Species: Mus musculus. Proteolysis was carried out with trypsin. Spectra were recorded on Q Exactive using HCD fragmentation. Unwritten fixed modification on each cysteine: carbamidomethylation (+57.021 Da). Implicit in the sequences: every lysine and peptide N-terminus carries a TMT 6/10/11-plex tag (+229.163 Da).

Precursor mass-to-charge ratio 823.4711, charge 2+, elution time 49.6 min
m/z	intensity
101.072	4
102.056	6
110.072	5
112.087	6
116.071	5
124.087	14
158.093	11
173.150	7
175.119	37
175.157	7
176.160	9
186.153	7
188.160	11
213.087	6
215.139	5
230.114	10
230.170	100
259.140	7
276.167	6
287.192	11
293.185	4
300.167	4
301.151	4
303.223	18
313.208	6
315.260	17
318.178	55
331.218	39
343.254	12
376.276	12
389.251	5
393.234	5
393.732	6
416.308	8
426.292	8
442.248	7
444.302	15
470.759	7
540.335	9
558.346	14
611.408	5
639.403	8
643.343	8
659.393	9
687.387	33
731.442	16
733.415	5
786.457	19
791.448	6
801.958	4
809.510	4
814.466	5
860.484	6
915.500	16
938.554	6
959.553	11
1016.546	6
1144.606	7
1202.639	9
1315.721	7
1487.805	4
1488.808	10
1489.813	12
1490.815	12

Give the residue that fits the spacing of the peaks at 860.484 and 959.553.
Subtraction gives 99.069, which matches the residue mass of valine (V) (99.068).

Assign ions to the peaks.
230.170 -> whole tag, 331.218 -> b1, 175.119 -> y1, 687.387 -> b4, 786.457 -> b5, 303.223 -> a1, 915.500 -> b6, 731.442 -> y6, 444.302 -> b2, 558.346 -> b3, 959.553 -> y8, 158.093 -> y1-NH3, 230.114 -> TQ internal, 1202.639 -> y10, 540.335 -> b3-H2O, 659.393 -> a4, 426.292 -> b2-H2O, 416.308 -> a2, 259.140 -> y2-NH3, 1144.606 -> b8, 1315.721 -> y11, 860.484 -> y7, 1016.546 -> b7, 112.087 -> immonium R-NH3, 276.167 -> y2, 102.056 -> immonium E, 389.251 -> y3, 215.139 -> LT internal, 814.466 -> precursor-H2O²⁺, 101.072 -> immonium Q

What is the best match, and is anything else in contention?
1) TINEVETQILTR: 0.99

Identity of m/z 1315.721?
The ion at m/z 1315.721 is y11, corresponding to the last 11 residues (INEVETQILTR), charge 1+.

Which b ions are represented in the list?
b1, b2, b3, b4, b5, b6, b7 and b8.